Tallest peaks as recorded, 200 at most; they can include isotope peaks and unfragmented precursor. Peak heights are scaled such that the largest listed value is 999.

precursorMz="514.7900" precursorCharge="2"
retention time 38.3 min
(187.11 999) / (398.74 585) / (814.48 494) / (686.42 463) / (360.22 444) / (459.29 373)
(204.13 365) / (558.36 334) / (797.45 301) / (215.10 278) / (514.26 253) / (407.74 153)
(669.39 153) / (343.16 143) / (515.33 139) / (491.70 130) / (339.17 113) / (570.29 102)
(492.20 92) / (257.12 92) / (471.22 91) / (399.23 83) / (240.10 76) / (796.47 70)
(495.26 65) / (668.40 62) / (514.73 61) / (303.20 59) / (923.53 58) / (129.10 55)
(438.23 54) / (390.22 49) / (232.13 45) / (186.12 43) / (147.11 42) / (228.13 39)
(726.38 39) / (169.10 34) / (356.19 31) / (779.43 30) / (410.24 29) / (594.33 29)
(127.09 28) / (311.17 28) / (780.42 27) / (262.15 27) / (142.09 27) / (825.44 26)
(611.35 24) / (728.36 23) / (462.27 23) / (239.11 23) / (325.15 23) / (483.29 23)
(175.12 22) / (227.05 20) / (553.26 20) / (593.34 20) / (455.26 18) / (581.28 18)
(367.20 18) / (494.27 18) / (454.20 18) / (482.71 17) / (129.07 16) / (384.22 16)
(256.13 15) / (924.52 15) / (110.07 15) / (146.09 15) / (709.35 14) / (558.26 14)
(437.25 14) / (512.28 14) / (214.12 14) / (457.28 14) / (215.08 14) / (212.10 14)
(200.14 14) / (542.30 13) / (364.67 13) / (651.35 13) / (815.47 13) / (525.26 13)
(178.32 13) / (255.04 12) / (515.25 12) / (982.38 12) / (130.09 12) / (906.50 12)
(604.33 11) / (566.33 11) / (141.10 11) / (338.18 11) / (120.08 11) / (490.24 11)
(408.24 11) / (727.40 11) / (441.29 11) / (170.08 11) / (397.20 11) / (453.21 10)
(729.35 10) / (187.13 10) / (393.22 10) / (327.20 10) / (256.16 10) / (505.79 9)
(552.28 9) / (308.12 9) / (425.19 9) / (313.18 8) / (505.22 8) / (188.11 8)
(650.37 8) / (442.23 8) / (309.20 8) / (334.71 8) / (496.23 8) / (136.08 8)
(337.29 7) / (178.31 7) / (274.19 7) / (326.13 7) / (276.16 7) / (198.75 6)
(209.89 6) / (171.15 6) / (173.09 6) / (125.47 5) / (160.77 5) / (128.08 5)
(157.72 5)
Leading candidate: DVQQVVGVGK
Match confidence: secure, 99%
Error: -0.7 ppm
Matched intensity: 66%
Cleavages seen: 9 of 9
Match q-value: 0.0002
From protein: Putative ATP-binding cassette ABC transporter (FGENESH: predicted gene_6.318, A0A0K3CG85)
Location: 2073-2082
Order taken from the database: none
Annotation:
mz,ion
129.10,y1-H2O
130.09,y1-NH3
147.11,y1
186.12,y2-H2O
187.11,a2
187.13,y2-H2O 13C
188.11,a2 13C
200.14,int. VQ-CO
204.13,y2
214.12,int. GVG
215.10,b2
228.13,int. VQ
256.16,int. VVG
257.12,int. QQ
303.20,y3
313.18,int. VGVG
325.15,b3-H2O
326.13,b3-NH3
327.20,int. QVV
343.16,b3
356.19,int. VQQ
360.22,y4
384.22,int. QVVG
399.23,y8-NH3^2
407.74,y8^2
408.24,y8^2 13C
453.21,b4-H2O
454.20,b4-NH3
455.26,int. VQQV
457.28,y9^2
459.29,y5
471.22,b4
505.79,parent-H2O^2
542.30,a5
552.28,b5-H2O
553.26,b5-NH3
558.36,y6
570.29,b5
651.35,b6-H2O
669.39,y7-NH3
686.42,y7
709.35,b7-NH3
726.38,b7
797.45,y8-NH3
814.48,y8
815.47,y8 13C
825.44,b8

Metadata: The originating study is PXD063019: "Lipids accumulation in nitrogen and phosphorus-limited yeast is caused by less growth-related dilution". Species listed for the study: Yarrowia lipolytica and Rhodotorula toruloides. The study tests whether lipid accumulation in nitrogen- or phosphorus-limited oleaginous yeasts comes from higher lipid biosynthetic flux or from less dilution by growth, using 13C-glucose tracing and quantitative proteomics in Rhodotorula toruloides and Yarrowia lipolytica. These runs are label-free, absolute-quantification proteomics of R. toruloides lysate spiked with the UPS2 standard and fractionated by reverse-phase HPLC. Recorded for this sample: strain: IFO0880; material: cells; method: label-free data-dependent acquisition, Orbitrap Fusion Lumos. The digestion used trypsin. Ions fragmented via HCD.